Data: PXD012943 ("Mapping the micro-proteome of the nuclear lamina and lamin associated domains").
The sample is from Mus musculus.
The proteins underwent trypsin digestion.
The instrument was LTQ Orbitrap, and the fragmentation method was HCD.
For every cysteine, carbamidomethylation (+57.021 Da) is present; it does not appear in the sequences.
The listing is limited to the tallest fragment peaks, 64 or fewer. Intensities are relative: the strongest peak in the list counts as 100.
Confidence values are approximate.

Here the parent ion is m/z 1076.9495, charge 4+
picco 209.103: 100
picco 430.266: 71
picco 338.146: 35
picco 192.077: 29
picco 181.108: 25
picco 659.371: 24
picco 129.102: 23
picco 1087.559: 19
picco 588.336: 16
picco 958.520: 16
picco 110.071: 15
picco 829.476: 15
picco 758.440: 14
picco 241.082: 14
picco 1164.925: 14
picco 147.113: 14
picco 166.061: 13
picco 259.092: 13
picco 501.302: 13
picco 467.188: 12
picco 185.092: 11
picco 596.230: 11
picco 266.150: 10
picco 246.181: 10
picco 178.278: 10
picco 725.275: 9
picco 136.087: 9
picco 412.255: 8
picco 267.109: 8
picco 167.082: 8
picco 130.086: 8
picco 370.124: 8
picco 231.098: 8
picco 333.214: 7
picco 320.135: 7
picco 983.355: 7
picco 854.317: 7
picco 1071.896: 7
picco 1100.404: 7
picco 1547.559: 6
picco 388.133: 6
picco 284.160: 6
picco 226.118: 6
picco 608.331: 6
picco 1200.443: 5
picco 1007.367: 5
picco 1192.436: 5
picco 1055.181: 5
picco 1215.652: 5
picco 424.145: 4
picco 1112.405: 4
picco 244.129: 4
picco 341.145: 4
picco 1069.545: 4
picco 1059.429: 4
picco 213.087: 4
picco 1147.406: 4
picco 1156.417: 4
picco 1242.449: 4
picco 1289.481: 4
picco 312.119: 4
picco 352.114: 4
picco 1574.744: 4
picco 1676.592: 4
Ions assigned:
y1 +K	147.113
y2 +V	246.181
y3 +S	333.214
y4 +P	430.266
y5 +A	501.302
y6 +S	588.336
y7 +A	659.371
y8 +V	758.440
y9 +A	829.476
y10 +E	958.520
y11 +E	1087.559
y12 +K	1215.652
y12++	608.331
y15 +EDD	1574.744
b2 +AH	209.103
b3 +E	338.146
b4 +E	467.188
b5 +E	596.230
b6 +E	725.275
b7 +E	854.317
b8 +E	983.355
b9 +E	1112.405
b16++	1007.367
b17++ +E	1071.896
b18++ +G	1100.404
b19++ +E	1164.925
b20++ +A	1200.443
y1-H2O	129.102
y1-NH3	130.086
y4-H2O	412.255
y11-H2O	1069.545
b3-H2O	320.135
b19-NH3++	1156.417
b21-NH3++	1242.449
a2	181.108
internal-PS-H2O	167.082
internal-PS	185.092
internal-TE-H2O	213.087
internal-TE	231.098
internal-EE-H2O	241.082
internal-DK	244.129
internal-EE	259.092
internal-PSV-H2O	266.150
internal-HE	267.109
internal-PSV	284.160
internal-EEE-H2O	370.124
internal-EEE	388.133
immonium H	110.071
Proposed peptide: AHEEEEEEEEENRDEEEGEATTEEDDKEEAVASAPSVK (99%)
PTMs: none
Chemical formula: C171H262N46O84
Calculated monoisotopic mass: 4303.7644 Da
Error: +1.0 ppm
From protein: Protein scribble homolog (Scrib, Q80U72)
Neutral mass: 4303.769 Da
Order not fixed by the main ion series: A1-H2, E10-E16, T21-E23, E24-D26